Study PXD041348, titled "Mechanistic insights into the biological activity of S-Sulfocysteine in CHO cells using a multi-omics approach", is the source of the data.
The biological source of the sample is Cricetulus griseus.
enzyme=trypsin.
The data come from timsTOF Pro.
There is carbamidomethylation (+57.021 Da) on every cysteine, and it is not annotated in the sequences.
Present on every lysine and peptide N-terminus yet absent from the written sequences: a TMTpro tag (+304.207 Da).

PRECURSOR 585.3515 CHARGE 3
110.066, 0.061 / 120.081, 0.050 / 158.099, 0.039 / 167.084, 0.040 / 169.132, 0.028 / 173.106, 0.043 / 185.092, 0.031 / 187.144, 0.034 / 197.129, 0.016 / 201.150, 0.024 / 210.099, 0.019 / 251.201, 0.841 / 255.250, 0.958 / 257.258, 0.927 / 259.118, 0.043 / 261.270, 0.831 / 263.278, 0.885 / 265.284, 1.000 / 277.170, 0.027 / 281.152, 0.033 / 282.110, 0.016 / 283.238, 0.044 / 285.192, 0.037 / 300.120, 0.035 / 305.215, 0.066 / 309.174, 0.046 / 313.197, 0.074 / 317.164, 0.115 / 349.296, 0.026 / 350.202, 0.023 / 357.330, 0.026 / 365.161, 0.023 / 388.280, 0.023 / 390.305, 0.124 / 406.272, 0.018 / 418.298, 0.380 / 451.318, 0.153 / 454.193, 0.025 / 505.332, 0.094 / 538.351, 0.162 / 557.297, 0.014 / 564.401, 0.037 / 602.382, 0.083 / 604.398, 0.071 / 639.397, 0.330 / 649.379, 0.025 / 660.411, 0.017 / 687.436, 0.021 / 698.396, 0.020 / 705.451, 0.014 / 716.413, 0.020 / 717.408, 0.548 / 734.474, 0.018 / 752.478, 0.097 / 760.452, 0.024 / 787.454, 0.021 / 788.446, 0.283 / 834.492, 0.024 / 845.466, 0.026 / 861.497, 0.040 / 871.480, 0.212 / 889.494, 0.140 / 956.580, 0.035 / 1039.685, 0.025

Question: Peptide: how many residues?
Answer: Residue count: 11.

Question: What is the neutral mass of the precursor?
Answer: Computed: 1753.033 Da. Method: (m/z − 1.00728) × 3.

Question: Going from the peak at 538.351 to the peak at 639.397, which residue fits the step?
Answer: The step is 101.046; threonine (T) has residue mass 101.048 and matches it.

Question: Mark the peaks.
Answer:
282.110 int(PSD-18)
300.120 int(PSD)
305.215 tag ion
390.305 a1
418.298 b1
451.318 y1
538.351 y2
602.382 b3
639.397 y3
717.408 b4
734.474 y4-18
752.478 y4
760.452 a5
788.446 b5
861.497 a6
871.480 b6-18
889.494 b6

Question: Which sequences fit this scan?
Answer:
#1 LPSDATLLTSK: good

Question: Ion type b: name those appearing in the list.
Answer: b1, b3, b4, b5 and b6.

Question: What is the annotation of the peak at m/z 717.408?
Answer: Peak m/z 717.408 -> b4: the first 4 residues (LPSD), charge 1+.

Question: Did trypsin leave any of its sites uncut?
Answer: No missed cleavages.

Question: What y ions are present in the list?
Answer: y1, y2, y3 and y4.